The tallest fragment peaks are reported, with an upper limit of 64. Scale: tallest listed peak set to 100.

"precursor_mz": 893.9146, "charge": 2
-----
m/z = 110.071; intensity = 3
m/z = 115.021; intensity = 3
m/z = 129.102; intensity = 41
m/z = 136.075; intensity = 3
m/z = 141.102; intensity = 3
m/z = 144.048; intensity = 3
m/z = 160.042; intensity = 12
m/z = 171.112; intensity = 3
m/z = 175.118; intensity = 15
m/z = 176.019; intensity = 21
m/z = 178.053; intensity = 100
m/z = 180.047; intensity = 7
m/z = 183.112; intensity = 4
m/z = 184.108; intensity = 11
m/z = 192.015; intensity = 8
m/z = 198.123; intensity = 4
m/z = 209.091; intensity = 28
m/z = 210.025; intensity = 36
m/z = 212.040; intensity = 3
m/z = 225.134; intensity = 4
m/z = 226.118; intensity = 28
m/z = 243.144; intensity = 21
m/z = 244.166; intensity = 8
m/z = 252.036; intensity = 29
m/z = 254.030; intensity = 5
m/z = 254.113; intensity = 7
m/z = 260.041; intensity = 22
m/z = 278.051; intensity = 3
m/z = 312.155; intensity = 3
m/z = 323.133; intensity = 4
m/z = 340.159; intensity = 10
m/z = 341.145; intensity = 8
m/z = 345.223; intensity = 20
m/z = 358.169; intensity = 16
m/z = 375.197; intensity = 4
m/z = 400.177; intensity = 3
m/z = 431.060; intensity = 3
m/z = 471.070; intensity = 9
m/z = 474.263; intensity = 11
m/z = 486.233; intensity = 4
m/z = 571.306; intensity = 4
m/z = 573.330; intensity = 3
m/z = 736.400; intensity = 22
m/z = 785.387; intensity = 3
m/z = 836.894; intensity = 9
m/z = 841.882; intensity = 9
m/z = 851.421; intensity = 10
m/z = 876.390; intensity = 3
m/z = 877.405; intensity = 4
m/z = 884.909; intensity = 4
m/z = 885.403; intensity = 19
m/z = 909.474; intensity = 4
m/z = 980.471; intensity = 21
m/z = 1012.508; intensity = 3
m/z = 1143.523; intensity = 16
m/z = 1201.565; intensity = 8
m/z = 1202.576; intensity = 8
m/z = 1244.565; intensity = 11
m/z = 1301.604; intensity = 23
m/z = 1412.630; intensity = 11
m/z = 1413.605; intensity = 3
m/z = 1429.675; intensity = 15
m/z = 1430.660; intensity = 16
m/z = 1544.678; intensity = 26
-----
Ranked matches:
  NKDQGTYEDYVEGLR, 99%
PTMs: none; Formula: C76H115N21O29; Calculated mass: 1785.8170 Da; Mass error: -1.3 ppm; Measured neutral mass: 1785.815 Da
Fragment assignments: imm(Y) (136.075), internal-GL (171.112), y1 (175.118), b2-H2O (225.134), b2-NH3 (226.118), b2 (243.144), b3-H2O (340.159), b3-NH3 (341.145), y3 (345.223), b3 (358.169), y4 (474.263), b4 (486.233), y5 (573.330), y6 (736.400), y14 2+ (836.894), y7 (851.421), precursor-H2O 2+ (884.909), precursor-NH3 2+ (885.403), y8 (980.471), y9 (1143.523), y10 (1244.565), y11 (1301.604), y12-NH3 (1412.630), y12 (1429.675), y13 (1544.678)

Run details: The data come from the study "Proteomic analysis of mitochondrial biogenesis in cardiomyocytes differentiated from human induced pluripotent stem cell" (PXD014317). The study's record names Homo sapiens and Mus musculus. The digestion used trypsin. The peptides were measured on Q Exactive.